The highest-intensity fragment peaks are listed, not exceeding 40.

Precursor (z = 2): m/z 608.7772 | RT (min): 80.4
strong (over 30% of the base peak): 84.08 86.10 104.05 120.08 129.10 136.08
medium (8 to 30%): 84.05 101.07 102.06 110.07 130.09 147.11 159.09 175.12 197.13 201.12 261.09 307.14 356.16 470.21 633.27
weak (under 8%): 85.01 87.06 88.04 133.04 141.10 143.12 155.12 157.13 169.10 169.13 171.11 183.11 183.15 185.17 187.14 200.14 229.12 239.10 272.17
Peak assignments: 84.05 = a1, 84.08 = immonium K-NH3, 86.10 = immonium L/I, 101.07 = immonium Q, 102.06 = immonium E, 104.05 = immonium M, 129.10 = y1-H2O, 130.09 = y1-NH3, 133.04 = immonium C(cam), 136.08 = immonium Y, 147.11 = y1, 197.13 = a2, 201.12 = internal-EV-CO, 229.12 = internal-EV, 261.09 = internal-ME, 307.14 = y2, 356.16 = b3, 470.21 = y3, 633.27 = y4
Ranked matches:
1) [Gln->pyro-Glu]-QIMEVYYC[Carbamidomethyl]K	confident, 99%
Calculated monoisotopic mass: 1215.5304 Da | Precursor error: +7.7 ppm | Matched intensity: 70% | Backbone bonds with an ion: 5 of 8 | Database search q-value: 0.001 | Protein: Uncharacterized protein (KsCSTR_28180, Q1Q0T5) | Protein positions: 34-42 | Species: Kuenenia stuttgartiensis | Neutral mass: 1215.540 Da

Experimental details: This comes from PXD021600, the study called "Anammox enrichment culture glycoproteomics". Organisms in this study: Candidatus Kuenenia stuttgartensis and Candidatus Brocadia sapporoensis. The sample: material: enrichment culture biomass. Protease for the digest: trypsin. Acquisition: HCD on Q Exactive.